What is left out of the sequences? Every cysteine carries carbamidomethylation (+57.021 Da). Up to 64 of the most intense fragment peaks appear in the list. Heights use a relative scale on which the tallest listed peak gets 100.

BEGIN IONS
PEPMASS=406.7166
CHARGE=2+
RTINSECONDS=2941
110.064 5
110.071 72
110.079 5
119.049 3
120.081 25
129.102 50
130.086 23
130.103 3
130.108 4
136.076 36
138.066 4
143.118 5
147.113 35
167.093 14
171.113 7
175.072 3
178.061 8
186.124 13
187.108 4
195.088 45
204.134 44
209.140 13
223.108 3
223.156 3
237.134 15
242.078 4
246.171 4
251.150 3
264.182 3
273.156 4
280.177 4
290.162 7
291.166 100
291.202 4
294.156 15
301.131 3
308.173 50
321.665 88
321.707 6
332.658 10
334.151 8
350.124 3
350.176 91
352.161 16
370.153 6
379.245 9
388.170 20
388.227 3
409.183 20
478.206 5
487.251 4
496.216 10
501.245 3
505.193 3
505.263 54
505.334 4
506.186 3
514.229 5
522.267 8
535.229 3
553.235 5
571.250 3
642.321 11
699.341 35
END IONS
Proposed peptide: IGHVDSGK
Confidence in the match: 99%
Elemental formula: C34H57N11O12
Error: -0.2 ppm
Observed mass: 811.419 Da
Specificity: one end was not made by the enzyme
Fragment annotation: {"imm. H": 110.071, "y1-H2O": 129.102, "y1-NH3": 130.086, "a2": 143.118, "y1": 147.113, "b2": 171.113, "y2-H2O": 186.124, "y2-NH3": 187.108, "y4-NH3++": 195.088, "y2": 204.134, "int HV-CO": 209.140, "int HV": 237.134, "y3-H2O": 273.156, "a3": 280.177, "b3-H2O": 290.162, "y3": 291.166, "int GHV": 294.156, "b3": 308.173, "y6++": 321.665, "y7++": 350.176, "int HVD": 352.161, "int GHVD": 409.183, "y5-H2O": 487.251, "y5": 505.263, "b5": 522.267, "y6": 642.321, "y7": 699.341}

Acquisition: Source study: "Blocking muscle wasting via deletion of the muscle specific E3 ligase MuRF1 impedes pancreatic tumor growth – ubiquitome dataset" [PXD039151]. This one is from Mus musculus. Sample conditions: material: tibialis anterior muscle (pooled); extract: diGly (K-ε-GG) ubiquitin remnant peptide enrichment. Proteins were digested with trypsin. Spectra were recorded on Orbitrap Fusion Lumos using HCD fragmentation.